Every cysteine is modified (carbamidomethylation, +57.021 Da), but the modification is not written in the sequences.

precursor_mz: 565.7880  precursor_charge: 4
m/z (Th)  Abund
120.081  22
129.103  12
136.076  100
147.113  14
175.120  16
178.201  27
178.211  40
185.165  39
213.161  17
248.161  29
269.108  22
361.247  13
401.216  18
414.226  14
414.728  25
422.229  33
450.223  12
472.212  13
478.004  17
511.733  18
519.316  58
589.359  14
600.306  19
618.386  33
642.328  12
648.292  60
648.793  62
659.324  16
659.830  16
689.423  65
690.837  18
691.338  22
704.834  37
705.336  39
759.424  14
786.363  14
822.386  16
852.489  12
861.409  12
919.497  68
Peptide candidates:
1) HMIADGM(ox)IHLCIYAVSAITK - 95%
Modified residues: oxidation on M7; Molecular formula: C99H162N26O28S3; Theoretical neutral mass: 2259.1214 Da; Precursor error: +0.7 ppm; Matched intensity: 53%; Organism: Homo sapiens; Order taken from the database: H1-M2, I3-H9, L10-C11, S16-A17
What each peak is: {"147.113": "y1+", "248.161": "y2+", "361.247": "y3+", "519.316": "y5+", "618.386": "y6+", "689.423": "y7+", "852.489": "y8+", "269.108": "b2+", "511.733": "b9++", "648.292": "b11++", "704.834": "b12++", "786.363": "b13++", "129.103": "y1-H2O+", "136.076": "immonium Y", "648.793": "b11++ isotope", "705.336": "b12++ isotope"}

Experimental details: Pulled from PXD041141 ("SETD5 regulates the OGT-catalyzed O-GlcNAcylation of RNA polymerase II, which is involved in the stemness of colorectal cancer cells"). The sample originates from Homo sapiens. Anti-FLAG immunoprecipitation of SETD5, SDS-PAGE band excision, in-gel tryptic digestion; nanoLC C18 on an Orbitrap Fusion Lumos with HCD and oxonium-ion-triggered EThcD, data-dependent acquisition. Experimental condition: material: cells; genotype: overexpression of Flag-tagged SETD5 and OGT; treatment: Thiamet-G (OGA inhibitor); extract: anti-FLAG immunoprecipitation, SETD5 gel band in-gel tryptic digest. The protease used was trypsin. For these measurements the instrument was Orbitrap Fusion Lumos and fragmentation was done by HCD.